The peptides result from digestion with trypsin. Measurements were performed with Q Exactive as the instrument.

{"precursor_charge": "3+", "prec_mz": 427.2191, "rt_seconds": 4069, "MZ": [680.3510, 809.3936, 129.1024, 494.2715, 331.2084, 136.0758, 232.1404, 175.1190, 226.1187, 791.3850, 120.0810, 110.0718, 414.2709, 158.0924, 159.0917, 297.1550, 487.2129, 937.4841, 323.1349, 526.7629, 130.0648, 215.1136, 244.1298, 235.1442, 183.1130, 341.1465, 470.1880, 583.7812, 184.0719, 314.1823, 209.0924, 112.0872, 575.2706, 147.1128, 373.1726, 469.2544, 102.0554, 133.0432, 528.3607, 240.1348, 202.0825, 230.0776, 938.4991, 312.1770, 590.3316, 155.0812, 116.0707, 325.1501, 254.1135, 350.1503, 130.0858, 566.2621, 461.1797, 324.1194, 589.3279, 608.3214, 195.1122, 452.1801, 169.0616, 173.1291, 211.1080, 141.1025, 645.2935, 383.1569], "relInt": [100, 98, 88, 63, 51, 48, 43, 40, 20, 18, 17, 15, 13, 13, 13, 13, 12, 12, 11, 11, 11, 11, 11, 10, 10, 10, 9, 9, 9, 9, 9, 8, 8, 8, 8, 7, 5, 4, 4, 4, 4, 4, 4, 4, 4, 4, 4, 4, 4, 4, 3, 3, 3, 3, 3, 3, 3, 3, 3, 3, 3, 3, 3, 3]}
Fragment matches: 102.06: imm(E), 112.09: imm(R-17), 136.08: imm(Y), 158.09: y1-17, 159.09: imm(W), 175.12: y1, 202.08: internal ND-28, 211.11: b2-17, 215.11: y2-17, 230.08: internal ND, 232.14: y2, 244.13: internal DK, 314.18: y3-17, 325.15: b3-18, 331.21: y3, 350.15: internal WY, 373.17: internal DKE, 487.21: internal NDKE, 494.27: y4, 526.76: y8^2, 575.27: y9-17^2, 583.78: y9^2, 680.35: y5, 791.39: y6-18, 809.39: y6, 937.48: y7
ID: INDKEWYVGR (very strong)
Mods: none | Molecular formula: C58H86N16O17 | Monoisotopic mass: 1278.6357 Da | Precursor error: -0.2 ppm | Matched intensity: 64% | Observed mass: 1278.635 Da